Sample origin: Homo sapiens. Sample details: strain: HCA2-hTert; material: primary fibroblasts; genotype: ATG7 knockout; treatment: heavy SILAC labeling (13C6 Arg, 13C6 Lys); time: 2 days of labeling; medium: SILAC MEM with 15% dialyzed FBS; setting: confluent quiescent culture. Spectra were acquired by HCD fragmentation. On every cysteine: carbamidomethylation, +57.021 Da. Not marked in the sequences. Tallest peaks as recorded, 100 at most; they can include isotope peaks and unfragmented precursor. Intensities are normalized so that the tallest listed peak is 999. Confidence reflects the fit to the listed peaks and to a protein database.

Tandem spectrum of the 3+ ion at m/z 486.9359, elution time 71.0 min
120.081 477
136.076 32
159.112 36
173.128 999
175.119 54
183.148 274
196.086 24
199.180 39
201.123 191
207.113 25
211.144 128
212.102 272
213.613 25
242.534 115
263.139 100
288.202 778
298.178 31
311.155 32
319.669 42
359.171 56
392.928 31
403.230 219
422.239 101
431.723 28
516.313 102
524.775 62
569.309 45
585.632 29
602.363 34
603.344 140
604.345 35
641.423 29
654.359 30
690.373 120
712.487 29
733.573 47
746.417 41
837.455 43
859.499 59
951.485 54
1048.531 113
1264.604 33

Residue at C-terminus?
Arginine [R].

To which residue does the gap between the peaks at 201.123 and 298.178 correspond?
Gap 97.055: proline (P), residue mass 97.053.

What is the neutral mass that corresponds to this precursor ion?
1457.786 Da, which is the difference m/z − 1.00728 multiplied by 3.

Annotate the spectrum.
173.13 -> a(2); 288.20 -> y(2); 120.08 -> immonium F; 183.15 -> LP-CO internal; 212.10 -> PN internal; 403.23 -> y(3); 201.12 -> b(2); 603.34 -> y(5); 211.14 -> LP internal; 690.37 -> y(6); 1048.53 -> y(9); 516.31 -> y(4); 422.24 -> PLPN internal; 524.78 -> y(9)²⁺; 359.17 -> PNF internal; 951.49 -> y(8); 175.12 -> y(1); 569.31 -> PLPNF internal; 837.46 -> y(7); 604.35 -> y(5) isotope; 298.18 -> b(3)

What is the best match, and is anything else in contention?
SLPLPNFSSLN[Deamidated]LR (99%)